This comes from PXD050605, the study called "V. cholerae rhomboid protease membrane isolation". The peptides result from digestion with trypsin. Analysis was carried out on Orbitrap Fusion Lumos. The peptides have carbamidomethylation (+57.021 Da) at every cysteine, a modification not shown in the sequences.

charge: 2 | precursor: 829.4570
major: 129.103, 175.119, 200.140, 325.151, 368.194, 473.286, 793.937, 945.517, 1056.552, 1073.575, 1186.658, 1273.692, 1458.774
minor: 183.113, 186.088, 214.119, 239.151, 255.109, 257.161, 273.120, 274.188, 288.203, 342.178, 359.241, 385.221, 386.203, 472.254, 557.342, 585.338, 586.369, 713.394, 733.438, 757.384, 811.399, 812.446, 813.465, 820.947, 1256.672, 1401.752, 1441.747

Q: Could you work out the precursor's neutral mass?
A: From (m/z − 1.00728) × 2 we get 1656.899 Da.

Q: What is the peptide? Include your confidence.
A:
1. AKGQSLQDPFLNALR, 99%

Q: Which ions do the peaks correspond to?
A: 175.119 (y1+), 183.113 (b2-NH3+), 186.088 (internal-GQ), 200.140 (b2+), 239.151 (b3-H2O+), 255.109 (internal-GQS-H2O), 257.161 (b3+), 273.120 (internal-GQS), 288.203 (y2+), 359.241 (y3+), 368.194 (b4-NH3+), 385.221 (b4+), 386.203 (internal-GQSL), 472.254 (b5+), 473.286 (y4+), 557.342 (a6+), 585.338 (b6+), 586.369 (y5+), 713.394 (b7+), 733.438 (y6+), 793.937 (y14++), 811.399 (b8-NH3+), 813.465 (y7-NH3+), 820.947 (parent-NH3++), 945.517 (y8+), 1056.552 (y9-NH3+), 1073.575 (y9+), 1186.658 (y10+), 1256.672 (y11-NH3+), 1273.692 (y11+), 1401.752 (y12+), 1441.747 (y13-NH3+), 1458.774 (y13+)

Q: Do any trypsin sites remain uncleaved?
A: 1; cleavage was missed after K2.